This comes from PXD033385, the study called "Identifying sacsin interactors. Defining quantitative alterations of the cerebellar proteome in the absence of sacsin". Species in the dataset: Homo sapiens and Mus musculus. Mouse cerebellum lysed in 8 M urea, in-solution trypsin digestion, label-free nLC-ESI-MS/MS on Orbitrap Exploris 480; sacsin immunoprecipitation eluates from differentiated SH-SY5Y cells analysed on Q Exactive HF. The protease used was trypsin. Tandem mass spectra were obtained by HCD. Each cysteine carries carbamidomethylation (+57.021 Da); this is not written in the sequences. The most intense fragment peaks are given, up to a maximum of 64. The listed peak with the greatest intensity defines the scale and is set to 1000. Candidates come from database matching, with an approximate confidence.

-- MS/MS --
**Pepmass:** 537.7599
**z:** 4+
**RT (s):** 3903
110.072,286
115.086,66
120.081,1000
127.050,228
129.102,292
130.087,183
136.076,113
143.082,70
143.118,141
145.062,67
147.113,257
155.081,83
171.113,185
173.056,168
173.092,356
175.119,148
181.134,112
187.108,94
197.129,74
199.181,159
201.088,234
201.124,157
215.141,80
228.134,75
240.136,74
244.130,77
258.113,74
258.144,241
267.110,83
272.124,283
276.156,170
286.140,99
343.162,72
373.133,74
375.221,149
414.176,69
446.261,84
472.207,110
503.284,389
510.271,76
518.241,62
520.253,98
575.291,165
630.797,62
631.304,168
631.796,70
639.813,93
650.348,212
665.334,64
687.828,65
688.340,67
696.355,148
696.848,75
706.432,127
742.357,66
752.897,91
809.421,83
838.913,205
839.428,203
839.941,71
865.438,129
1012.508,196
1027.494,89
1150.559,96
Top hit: GDVAEGDLIEHFSQFGAVEK (confidence 99%)
Precursor error: -3.1 ppm | Matched intensity: 71% | Bonds covered: 16 of 19 | Protein match: Heterogeneous nuclear ribonucleoprotein A0 (Hnrnpa0, Q9CX86) | Protein positions: 107-126 | Observed mass: 2147.010 Da | Order not shown by the fragments: G1-D2, G6-D7, S13-Q14
Ion assignments: imm(F) = 120.081, y_5 = 503.284, int AE-CO = 173.092, y_1-H2O = 129.102, imm(H) = 110.072, b_3 = 272.124, y_1 = 147.113, y_2-H2O = 258.144, int AE = 201.088, y_6 = 650.348, y_15++ = 838.913, y_9 = 1012.508, int VA = 171.113, y_1-NH3 = 130.087, y_2 = 276.156, y_11-NH3++ = 631.304, b_2 = 173.056, y_10++ = 575.291, y_3 = 375.221, y_12++ = 696.355, int VA-CO = 143.118, y_8 = 865.438, b_5 = 472.207, int DVA = 286.140, y_11++ = 639.813, y_13++ = 752.897, y_4 = 446.261, int EH = 267.110, a_3 = 244.130, int GAV = 228.134, int AEGD = 373.133, b_4 = 343.162, int EHF = 414.176, a_2 = 145.062, y_12-NH3++ = 687.828, y_11-H2O++ = 630.797